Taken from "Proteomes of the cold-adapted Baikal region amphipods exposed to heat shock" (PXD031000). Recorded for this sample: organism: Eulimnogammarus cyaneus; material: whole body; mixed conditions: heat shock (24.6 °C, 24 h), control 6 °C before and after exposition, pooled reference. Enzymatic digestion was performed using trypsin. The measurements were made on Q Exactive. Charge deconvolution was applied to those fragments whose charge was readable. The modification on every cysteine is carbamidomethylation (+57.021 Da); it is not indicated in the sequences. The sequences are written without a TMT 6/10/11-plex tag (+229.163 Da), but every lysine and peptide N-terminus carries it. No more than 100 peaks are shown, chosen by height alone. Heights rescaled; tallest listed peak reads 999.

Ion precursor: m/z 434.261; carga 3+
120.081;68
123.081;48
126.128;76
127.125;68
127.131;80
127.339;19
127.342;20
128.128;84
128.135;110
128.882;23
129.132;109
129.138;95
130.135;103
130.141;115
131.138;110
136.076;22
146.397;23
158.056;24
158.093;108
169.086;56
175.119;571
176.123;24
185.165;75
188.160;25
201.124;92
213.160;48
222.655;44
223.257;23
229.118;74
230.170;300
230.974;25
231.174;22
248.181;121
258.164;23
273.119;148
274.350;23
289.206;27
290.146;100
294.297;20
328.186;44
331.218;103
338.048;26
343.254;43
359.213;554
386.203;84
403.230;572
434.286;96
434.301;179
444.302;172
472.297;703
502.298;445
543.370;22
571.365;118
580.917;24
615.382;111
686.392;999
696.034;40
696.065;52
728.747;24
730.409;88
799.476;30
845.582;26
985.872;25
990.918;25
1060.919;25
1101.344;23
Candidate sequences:
1. EIVDLVLDR | likely, 75%
2. EIVDIVLDR | long shot, 25%
Neutral mass: 1299.761 Da
Peak annotations for the leading candidate: 126.128 tag reporter | 127.125 tag reporter | 127.131 tag reporter | 128.128 tag reporter | 128.135 tag reporter | 129.132 tag reporter | 129.138 tag reporter | 130.135 tag reporter | 130.141 tag reporter | 131.138 tag reporter | 158.093 y1-NH3 | 175.119 y1 | 176.123 y1 isotope | 185.165 int. IV-CO | 201.124 int. DL-CO | 213.160 int. IV | 229.118 int. DL | 230.170 cleaved tag | 231.174 cleaved tag isotope | 273.119 y2-NH3 | 290.146 y2 | 328.186 int. IVD | 331.218 a1 | 359.213 b1 | 386.203 y3-NH3 | 403.230 y3 | 444.302 a2 | 472.297 b2 | 502.298 y4 | 543.370 a3 | 571.365 b3 | 615.382 y5 | 686.392 b4 | 730.409 y6 | 799.476 b5